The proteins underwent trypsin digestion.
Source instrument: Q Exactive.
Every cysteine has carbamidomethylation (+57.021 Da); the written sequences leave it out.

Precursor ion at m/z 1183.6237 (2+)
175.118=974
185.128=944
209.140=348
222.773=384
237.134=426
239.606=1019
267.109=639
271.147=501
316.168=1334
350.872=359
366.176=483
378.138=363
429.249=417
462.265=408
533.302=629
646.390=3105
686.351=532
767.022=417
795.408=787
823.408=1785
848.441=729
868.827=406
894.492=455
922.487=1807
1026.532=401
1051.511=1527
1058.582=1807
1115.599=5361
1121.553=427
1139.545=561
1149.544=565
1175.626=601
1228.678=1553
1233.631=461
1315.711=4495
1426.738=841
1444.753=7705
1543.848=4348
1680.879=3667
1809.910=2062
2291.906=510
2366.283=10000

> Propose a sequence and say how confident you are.
LAMLQEHVESLGPISDLASTVR
Confidence in the match: very high

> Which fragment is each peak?
175.118 -> y1; 462.265 -> y4; 533.302 -> y5; 646.390 -> y6; 848.441 -> y8; 1058.582 -> y10; 1115.599 -> y11; 1228.678 -> y12; 1315.711 -> y13; 1444.753 -> y14; 1543.848 -> y15; 1680.879 -> y16; 1809.910 -> y17; 185.128 -> b2; 316.168 -> b3; 429.249 -> b4; 686.351 -> b6; 823.408 -> b7; 922.487 -> b8; 1051.511 -> b9; 1426.738 -> y14-H2O; 1233.631 -> b11-H2O; 795.408 -> a7; 209.140 -> int HV-CO; 237.134 -> int HV; 267.109 -> int EH; 366.176 -> int EHV

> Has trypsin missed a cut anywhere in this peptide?
No missed cleavages.

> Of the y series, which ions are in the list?
y1, y4, y5, y6, y8, y10, y11, y12, y13, y14, y15, y16 and y17.

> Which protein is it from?
Cytoskeleton-associated protein 4 (Ckap4, D3ZH41), residues 428 to 449.